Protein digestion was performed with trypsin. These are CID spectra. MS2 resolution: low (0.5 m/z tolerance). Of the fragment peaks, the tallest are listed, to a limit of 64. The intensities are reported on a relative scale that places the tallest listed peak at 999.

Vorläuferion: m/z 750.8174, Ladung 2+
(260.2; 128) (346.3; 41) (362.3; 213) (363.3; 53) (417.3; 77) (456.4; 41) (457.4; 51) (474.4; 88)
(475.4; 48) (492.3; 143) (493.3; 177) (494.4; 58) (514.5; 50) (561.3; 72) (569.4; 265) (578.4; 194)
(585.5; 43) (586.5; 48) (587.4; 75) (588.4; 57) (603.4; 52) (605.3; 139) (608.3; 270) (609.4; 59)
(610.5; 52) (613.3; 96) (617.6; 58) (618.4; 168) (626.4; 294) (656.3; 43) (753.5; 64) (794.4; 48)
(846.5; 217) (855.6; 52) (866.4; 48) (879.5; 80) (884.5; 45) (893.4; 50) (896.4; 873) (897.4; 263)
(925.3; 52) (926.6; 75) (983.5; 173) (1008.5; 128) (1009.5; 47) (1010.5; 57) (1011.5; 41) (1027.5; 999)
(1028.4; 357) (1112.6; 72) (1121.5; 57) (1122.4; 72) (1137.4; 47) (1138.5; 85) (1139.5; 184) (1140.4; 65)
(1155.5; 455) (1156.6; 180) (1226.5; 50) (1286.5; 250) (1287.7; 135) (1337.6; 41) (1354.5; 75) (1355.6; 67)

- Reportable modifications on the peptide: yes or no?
  Yes, record carbamidomethylation on C6.

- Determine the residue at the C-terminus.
  Lysine, K.

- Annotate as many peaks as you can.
  y3 +SQK	362.3
y4 +M	493.3
y5 +D	608.3
y7 +C(cam)Q	896.4
y8 +M	1027.5
y8^2	514.5
y9 +Q	1155.5
y9^2	578.4
y10 +M	1286.5
b3 +TLM	346.3
b4 +Q	474.4
b5 +M	605.3
b7 +C(cam)Q	893.4
b8 +D	1008.5
b9 +M	1139.5
b10 +S	1226.5
b11 +Q	1354.5
y7-NH3	879.5
y8-NH3	1010.5
y9-H2O	1137.4
y9-NH3	1138.5
y9-H2O^2	569.4
b4-H2O	456.4
b4-NH3	457.4
b5-H2O	587.4
b9-H2O	1121.5
b9-NH3	1122.4
b11-NH3	1337.6
y3+i	363.3
y4+i	494.4
y5+i	609.4
y7+i	897.4
y8-NH3+i	1011.5
y8+i	1028.4
b9+i	1140.4
y9+i	1156.6
y10+i	1287.7
b11+i	1355.6

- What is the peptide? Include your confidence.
  TLMQMC(cam)QDMSQK
Match probability: 0.99
Lower-ranked matches: -

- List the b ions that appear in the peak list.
  b3, b4, b5, b7, b8, b9, b10 and b11.

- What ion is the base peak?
  Peak at m/z 1027.5, assigned y8: the last 8 residues (MCQDMSQK), charge 1+.

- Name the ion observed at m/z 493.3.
  The annotation at m/z 493.3 is y4, which stands for the last 4 residues (MSQK), charge 1+.